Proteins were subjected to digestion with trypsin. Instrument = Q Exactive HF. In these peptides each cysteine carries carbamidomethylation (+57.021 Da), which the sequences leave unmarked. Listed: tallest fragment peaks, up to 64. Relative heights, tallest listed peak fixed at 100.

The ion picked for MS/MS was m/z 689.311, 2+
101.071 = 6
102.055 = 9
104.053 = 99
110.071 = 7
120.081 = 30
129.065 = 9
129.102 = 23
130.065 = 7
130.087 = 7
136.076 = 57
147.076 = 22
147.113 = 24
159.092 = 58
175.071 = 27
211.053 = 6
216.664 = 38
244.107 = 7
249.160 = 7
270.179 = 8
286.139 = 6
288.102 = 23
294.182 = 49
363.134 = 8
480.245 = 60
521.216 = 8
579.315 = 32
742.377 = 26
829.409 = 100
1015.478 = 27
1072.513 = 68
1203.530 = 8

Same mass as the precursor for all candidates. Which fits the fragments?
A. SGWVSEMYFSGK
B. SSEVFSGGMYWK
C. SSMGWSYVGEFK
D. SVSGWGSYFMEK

Choice C (SSMGWSYVGEFK).

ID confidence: confident
Ions assigned:
147.113 → y1
294.182 → y2
480.245 → y4
579.315 → y5
742.377 → y6
829.409 → y7
1015.478 → y8
1072.513 → y9
175.071 → b2
363.134 → b4
129.102 → y1-H2O
130.087 → y1-NH3
288.102 → b3-H2O
147.076 → a2
244.107 → int(GW)
286.139 → int(VGE)
102.055 → Imm-E
104.053 → Imm-M
120.081 → Imm-F
136.076 → Imm-Y
159.092 → Imm-W